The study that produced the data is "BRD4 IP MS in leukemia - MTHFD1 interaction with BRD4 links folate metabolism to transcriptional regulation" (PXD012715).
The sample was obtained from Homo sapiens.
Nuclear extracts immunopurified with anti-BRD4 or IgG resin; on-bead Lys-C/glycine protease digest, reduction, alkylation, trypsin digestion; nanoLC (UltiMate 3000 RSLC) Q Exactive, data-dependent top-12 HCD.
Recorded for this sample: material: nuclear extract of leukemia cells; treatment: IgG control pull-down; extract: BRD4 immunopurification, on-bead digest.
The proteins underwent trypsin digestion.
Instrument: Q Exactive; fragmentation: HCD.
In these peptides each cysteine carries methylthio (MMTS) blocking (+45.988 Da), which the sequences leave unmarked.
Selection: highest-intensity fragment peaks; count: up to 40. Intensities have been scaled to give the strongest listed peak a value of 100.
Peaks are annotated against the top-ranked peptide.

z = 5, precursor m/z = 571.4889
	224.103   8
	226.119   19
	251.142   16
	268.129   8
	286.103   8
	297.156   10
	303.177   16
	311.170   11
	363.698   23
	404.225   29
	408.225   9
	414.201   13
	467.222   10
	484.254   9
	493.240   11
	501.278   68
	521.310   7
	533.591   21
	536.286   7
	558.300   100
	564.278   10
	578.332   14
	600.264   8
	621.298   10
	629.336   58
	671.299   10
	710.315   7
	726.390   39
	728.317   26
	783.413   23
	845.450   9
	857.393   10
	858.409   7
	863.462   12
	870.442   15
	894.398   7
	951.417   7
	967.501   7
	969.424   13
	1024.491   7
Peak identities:
- 226.119: GPA internal
- 251.142: y_5(2+)
- 268.129: GPP(+15.99) internal
- 297.156: PAGA internal
- 303.177: y_3
- 311.170: b_4-H2O
- 363.698: y_8(2+)
- 404.225: y_4
- 408.225: b_5-H2O
- 467.222: P(+15.99)GPAGA internal
- 484.254: y_11(2+)
- 493.240: PP(+15.99)GPAG internal
- 501.278: y_5
- 521.310: b_6-H2O
- 558.300: y_6
- 578.332: b_7-H2O
- 629.336: y_7
- 726.390: y_8
- 783.413: y_9
- 845.450: b_10-H2O
- 863.462: b_10
- 870.442: y_10
- 967.501: y_11
- 1024.491: y_24(2+)
Plausible peptides: {"GLTGPIGPP(+15.99)GPAGAPGDKGESGPSGPAGPTGAR": 0.35, "another sequence or form": 0.65}
Observed mass: 2852.408 Da